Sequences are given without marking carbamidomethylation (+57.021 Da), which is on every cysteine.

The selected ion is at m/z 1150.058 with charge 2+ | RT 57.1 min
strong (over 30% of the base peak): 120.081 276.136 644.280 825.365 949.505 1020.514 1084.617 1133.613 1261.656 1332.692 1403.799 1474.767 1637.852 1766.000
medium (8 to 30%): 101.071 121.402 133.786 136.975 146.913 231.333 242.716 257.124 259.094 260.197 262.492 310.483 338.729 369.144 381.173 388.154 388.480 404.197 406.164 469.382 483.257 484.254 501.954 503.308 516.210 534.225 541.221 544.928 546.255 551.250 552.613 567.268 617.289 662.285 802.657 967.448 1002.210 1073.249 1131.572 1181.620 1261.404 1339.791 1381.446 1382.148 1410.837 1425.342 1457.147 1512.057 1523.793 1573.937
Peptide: EEFQQYAAALQAGM[Oxidation]EIGWLK (90%)
PTMs: oxidation on M14
Elemental formula: C104H155N25O32S
Calculated mass: 2298.0991 Da
Ions assigned: [(260.197, "y2 +LK"), (1020.514, "y9"), (1261.656, "y11 +LQ"), (1332.692, "y12 +A"), (1474.767, "y14 +AA"), (1637.852, "y15 +Y"), (259.094, "b2 +EE"), (406.164, "b3 +F"), (534.225, "b4 +Q"), (662.285, "b5 +Q"), (1131.572, "y10-17"), (388.154, "b3-18"), (516.210, "b4-18"), (644.280, "b5-18"), (257.124, "int(QAG)"), (404.197, "int(FQQ)"), (101.071, "immonium Q"), (120.081, "immonium F")]

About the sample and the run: The sample material stems from Homo sapiens. The proteins underwent trypsin digestion. Tandem mass spectra were obtained by HCD.